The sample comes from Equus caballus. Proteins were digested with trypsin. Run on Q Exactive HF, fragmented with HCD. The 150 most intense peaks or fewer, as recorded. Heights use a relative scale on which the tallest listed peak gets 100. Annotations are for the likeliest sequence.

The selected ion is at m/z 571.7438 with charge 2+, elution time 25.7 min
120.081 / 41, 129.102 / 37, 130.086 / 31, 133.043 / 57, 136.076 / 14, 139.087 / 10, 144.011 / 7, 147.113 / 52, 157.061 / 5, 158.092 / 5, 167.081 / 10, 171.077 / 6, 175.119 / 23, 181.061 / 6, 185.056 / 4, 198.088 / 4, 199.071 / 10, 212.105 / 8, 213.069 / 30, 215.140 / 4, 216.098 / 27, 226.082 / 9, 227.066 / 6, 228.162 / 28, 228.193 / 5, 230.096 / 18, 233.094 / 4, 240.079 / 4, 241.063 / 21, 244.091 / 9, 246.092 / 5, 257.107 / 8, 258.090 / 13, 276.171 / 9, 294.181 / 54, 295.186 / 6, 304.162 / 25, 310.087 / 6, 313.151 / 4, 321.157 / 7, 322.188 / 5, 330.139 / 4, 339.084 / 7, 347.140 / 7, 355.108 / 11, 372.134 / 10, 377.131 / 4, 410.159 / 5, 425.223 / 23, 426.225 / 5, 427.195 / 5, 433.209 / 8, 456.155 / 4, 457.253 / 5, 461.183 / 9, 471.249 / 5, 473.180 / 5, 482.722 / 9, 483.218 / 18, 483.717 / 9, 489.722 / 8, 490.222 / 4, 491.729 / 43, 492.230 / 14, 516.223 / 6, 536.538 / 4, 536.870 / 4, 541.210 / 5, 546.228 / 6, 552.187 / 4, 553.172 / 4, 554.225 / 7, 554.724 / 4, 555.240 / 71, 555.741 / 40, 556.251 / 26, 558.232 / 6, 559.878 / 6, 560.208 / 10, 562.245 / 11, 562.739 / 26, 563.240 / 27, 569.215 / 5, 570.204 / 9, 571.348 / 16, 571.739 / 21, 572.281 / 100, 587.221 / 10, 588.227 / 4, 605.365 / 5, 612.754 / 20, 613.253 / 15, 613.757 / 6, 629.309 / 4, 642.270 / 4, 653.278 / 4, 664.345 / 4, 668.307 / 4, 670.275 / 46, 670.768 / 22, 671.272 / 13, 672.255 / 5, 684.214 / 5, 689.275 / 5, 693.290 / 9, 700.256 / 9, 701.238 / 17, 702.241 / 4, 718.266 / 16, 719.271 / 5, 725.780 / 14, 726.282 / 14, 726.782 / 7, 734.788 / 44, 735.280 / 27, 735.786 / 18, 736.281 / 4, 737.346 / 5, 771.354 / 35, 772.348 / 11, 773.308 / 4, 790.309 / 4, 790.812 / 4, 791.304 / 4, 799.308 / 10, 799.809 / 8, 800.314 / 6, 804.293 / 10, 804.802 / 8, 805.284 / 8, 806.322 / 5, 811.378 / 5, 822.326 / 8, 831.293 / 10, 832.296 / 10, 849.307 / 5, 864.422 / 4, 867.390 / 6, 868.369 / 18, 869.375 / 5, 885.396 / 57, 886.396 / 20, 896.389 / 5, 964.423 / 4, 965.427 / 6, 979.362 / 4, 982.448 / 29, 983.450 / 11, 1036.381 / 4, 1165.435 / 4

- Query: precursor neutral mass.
  Multiplying (m/z − 1.00728) by 2 gives a neutral mass of 1141.473 Da.

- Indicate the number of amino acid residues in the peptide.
  Its length is 9 residues.

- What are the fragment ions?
  - imm F, 120.081
- y1-H2O, 129.102
- y1-NH3, 130.086
- a1, 133.043
- y1, 147.113
- internal NT-H2O, 198.088
- internal PN, 212.105
- internal NT, 216.098
- a2, 230.096
- b2-H2O, 240.079
- internal NM, 246.092
- b2, 258.090
- y2-H2O, 276.171
- y2, 294.181
- y2 isotope, 295.186
- internal PNT, 313.151
- internal NTN, 330.139
- internal TNM, 347.140
- b3-NH3, 355.108
- b3, 372.134
- internal NMM, 377.131
- internal MMF, 410.159
- y3, 425.223
- y3 isotope, 426.225
- internal PNTN, 427.195
- b4-NH3, 456.155
- internal NTNM, 461.183
- b4, 473.180
- y8-H2O++, 482.722
- y8-NH3++, 483.218
- y8-NH3++ isotope, 483.717
- y8++, 491.729
- y8++ isotope, 492.230
- internal PNTNM, 558.232
- precursor-H2O++, 562.739
- precursor-H2O++ isotope, 563.240
- b5-H2O, 569.215
- precursor++, 571.739
- b5, 587.221
- b5 isotope, 588.227
- y5-NH3, 653.278
- internal PNTNMM, 689.275
- b6-H2O, 700.256
- b6-NH3, 701.238
- b6-NH3 isotope, 702.241
- b6, 718.266
- b6 isotope, 719.271
- y6, 771.354
- b7-H2O, 831.293
- b7-H2O isotope, 832.296
- b7, 849.307
- y7-H2O, 867.390
- y7-NH3, 868.369
- y7-NH3 isotope, 869.375
- y7, 885.396
- y7 isotope, 886.396
- y8-NH3, 965.427
- y8, 982.448
- y8 isotope, 983.450

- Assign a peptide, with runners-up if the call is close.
  C[Carbamidomethyl]PNTNMMFK
ID confidence: 0.99
Runners-up: -

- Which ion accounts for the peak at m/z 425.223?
  The ion observed at m/z 425.223 is y3. It represents the last 3 residues (MFK), charge 1+.

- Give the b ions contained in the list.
  b2, b3, b4, b5, b6 and b7.

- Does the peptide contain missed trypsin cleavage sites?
  No missed sites.

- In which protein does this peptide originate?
  Lymphocyte antigen 6 family member L (LY6L, A0A5F5PF29), residues 78 to 86.